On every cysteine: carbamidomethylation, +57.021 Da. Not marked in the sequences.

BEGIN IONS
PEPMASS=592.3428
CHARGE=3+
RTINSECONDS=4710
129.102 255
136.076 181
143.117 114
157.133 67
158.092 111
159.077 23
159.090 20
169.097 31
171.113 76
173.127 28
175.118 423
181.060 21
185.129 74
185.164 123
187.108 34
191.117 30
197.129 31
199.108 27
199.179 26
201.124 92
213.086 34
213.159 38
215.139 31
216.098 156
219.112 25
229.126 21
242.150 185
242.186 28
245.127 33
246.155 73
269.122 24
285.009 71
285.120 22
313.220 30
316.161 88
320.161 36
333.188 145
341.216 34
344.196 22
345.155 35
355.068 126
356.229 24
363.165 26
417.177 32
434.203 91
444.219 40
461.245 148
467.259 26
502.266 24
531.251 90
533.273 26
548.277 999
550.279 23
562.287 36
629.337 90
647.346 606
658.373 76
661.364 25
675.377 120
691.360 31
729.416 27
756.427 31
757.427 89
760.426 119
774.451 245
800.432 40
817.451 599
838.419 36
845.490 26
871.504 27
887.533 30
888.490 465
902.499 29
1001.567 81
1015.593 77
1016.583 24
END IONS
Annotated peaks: 175.12 (y1 +R); 246.16 (y2 +A); 333.19 (y3 +S); 461.25 (y4 +Q); 548.28 (y5 +S); 647.35 (y6 +V); 760.43 (y7 +L); 817.45 (y8 +G); 888.49 (y9 +A); 1001.57 (y10 +I); 242.19 (b2 +LK); 356.23 (b3 +N); 675.38 (b6 +TFA); 774.45 (b7 +V); 887.53 (b8 +I); 1015.59 (b10 +AG); 158.09 (y1-NH3); 229.13 (y2-NH3); 316.16 (y3-NH3); 444.22 (y4-NH3); 531.25 (y5-NH3); 629.34 (y6-H2O); 800.43 (y8-NH3); 757.43 (b7-NH3); 143.12 (AV-CO internal); 157.13 (IA-CO internal); 159.08 (SA internal); 169.10 (VS-H2O internal); 171.11 (AV internal); 185.13 (IA internal); 185.16 (VI-CO internal); 187.11 (VS internal); 191.12 (FA-CO internal); 213.16 (VI internal); 216.10 (NT internal); 219.11 (FA internal); 242.15 (IAG internal); 320.16 (TFA internal); 341.22 (VIAG internal); 345.16 (NTF-H2O internal); 363.17 (NTF internal); 434.20 (NTFA internal)
Call: LKNTFAVIAGLVSQSAR (secure)
Error: -2.0 ppm
Bond coverage: 13 of 16
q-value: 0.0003
Protein: histidine kinase (SAMN04488557_1678, A0A1I7NDN2)
Location: 170-186
Order not fixed by the main ion series: L1-K2, T4-A6

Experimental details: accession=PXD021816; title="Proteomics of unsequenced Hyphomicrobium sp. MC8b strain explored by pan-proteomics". Sample from Hyphomicrobium sp. MC8b. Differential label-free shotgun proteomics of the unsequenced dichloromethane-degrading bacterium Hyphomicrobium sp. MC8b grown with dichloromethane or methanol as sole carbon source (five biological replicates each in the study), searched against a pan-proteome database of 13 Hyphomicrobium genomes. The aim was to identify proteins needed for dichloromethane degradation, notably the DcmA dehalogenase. Recorded for this sample: strain: MC8b; material: cells; medium: mineral minimal medium; time: exponential phase; genome: PRJEB40967. The enzyme used for digestion was trypsin. The instrument used was Q Exactive HF.